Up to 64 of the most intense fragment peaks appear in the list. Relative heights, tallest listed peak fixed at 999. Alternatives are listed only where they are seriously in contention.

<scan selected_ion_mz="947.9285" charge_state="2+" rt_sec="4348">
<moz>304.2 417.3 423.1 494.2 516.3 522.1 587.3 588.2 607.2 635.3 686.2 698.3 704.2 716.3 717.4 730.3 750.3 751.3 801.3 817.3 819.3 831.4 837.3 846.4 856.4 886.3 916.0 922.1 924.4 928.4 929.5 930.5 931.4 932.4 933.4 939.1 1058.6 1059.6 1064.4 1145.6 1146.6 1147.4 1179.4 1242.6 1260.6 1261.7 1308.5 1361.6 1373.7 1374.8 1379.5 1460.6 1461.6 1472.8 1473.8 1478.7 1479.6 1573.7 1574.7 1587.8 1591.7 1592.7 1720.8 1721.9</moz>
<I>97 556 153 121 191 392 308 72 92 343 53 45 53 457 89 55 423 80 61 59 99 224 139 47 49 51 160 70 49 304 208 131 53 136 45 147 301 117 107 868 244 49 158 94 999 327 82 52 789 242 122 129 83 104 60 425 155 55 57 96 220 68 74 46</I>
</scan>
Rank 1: M[Oxidation]C[Carbamidomethyl]DVLDSINDEAVIER - 0.99
Monoisotopic mass: 1893.8448 Da | Backbone bonds with an ion: 13 of 15 | Taxon: Escherichia coli | Neutral mass: 1893.842 Da | Cleavage: one end was not made by the enzyme | Residues whose order the peaks leave open: M1-C2, I8-N9
What each peak is: 304.2 is y2; 417.3 is y3; 516.3 is y4; 587.3 is y5; 716.3 is y6; 831.4 is y7; 1058.6 is y9; 1145.6 is y10; 1260.6 is y11; 1373.7 is y12; 1472.8 is y13; 1587.8 is y14; 423.1 is b3; 522.1 is b4; 635.3 is b5; 750.3 is b6; 837.3 is b7; 1064.4 is b9; 1179.4 is b10; 1308.5 is b11; 1379.5 is b12; 1478.7 is b13; 1591.7 is b14; 1720.8 is b15; 698.3 is y6-18; 928.4 is y8-17; 1242.6 is y11-18; 819.3 is b7-18; 932.4 is b8-18; 1361.6 is b12-18; 1460.6 is b13-18; 1573.7 is b14-18; 494.2 is a4; 607.2 is a5; 939.1 is parent-18^2; 588.2 is y5 isotope; 717.4 is y6 isotope; 751.3 is b6 isotope; 929.5 is y8-17 isotope; 1059.6 is y9 isotope; 1146.6 is y10 isotope; 1261.7 is y11 isotope; 1374.8 is y12 isotope; 1461.6 is b13-18 isotope; 1473.8 is y13 isotope; 1479.6 is b13 isotope; 1592.7 is b14 isotope; 1721.9 is b15 isotope

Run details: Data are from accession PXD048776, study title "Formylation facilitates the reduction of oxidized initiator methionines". Sample: Escherichia coli. Conditions of this sample: method: C18 nanoLC, Orbitrap Fusion Lumos, positive mode, DDA CID. Digestion enzyme: trypsin. Fragmentation = CID. Expect fragment mass errors of up to 0.5 m/z.